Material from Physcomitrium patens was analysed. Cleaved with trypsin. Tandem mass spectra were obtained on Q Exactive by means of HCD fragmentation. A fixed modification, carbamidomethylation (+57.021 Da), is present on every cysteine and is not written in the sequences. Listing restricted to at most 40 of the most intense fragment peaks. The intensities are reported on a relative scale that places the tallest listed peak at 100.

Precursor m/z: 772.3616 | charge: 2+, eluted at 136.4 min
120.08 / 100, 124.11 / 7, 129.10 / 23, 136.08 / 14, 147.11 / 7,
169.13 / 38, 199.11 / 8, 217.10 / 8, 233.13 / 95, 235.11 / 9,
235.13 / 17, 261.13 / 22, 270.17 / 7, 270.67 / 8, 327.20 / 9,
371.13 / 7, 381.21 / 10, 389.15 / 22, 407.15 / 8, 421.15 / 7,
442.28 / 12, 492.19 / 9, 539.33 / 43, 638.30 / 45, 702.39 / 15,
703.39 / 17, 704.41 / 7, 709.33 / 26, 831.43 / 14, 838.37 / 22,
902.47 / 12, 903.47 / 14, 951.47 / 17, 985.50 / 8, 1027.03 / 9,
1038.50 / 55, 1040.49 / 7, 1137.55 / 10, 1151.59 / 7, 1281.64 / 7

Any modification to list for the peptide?
None.

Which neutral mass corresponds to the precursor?
The neutral mass is 1542.709 Da, from (m/z − 1.00728) × 2.

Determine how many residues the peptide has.
Its length is 14 residues.

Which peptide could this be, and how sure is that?
GDFSVSLEAPCYAK
Conf.: 99%
Other candidates: none close

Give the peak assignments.
120.08 is Imm-F; 129.10 is y1-H2O; 136.08 is Imm-Y; 147.11 is y1; 217.10 is int(FS-H2O); 235.11 is int(FS); 381.21 is y3; 389.15 is b4-H2O; 407.15 is b4; 421.15 is int(PCY); 492.19 is int(APCY); 638.30 is y5; 709.33 is y6; 838.37 is y7; 951.47 is y8; 1038.50 is y9; 1137.55 is y10

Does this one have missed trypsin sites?
The peptide contains none.

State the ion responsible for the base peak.
The ion observed at m/z 120.08 is Imm-F. It represents the immonium ion of phenylalanine.

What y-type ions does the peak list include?
y1, y3, y5, y6, y7, y8, y9 and y10.

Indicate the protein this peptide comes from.
Uncharacterized protein (LOC112277644, A0A7I4CT72), residues 55 to 68.